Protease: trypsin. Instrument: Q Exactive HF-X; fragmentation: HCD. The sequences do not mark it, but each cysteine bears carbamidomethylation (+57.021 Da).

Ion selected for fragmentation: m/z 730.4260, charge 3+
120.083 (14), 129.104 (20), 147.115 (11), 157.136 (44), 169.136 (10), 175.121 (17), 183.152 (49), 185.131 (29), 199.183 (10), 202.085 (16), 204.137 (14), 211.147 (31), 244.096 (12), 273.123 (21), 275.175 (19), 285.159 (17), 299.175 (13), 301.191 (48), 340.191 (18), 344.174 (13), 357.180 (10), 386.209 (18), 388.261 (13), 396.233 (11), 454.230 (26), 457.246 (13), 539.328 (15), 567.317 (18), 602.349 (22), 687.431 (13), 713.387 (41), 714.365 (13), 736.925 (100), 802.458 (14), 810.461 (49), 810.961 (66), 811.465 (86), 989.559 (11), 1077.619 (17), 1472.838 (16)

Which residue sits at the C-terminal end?
Lysine (K).

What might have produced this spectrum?
1) ALNSAIFPGIQGGPLEHVIAGK (confidence 90%)

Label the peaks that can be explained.
120.083 = imm. F, 129.104 = y1-H2O, 147.115 = y1, 157.136 = a2, 185.131 = b2, 204.137 = y2, 273.123 = int NSA, 275.175 = y3, 299.175 = b3, 340.191 = int PLE, 386.209 = b4, 388.261 = y4, 396.233 = int PGIQ, 457.246 = b5, 736.925 = y15^2+, 810.461 = y16^2+, 810.961 = y16^2+ iso1, 811.465 = y16^2+ iso2, 1077.619 = y11, 1472.838 = y15

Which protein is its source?
Serine hydroxymethyltransferase (glyA, A0AAW8R6U3, Carnobacterium divergens), residues 244 to 265 (not unique: other genes encoding it, 1).

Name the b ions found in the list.
b2, b3, b4 and b5.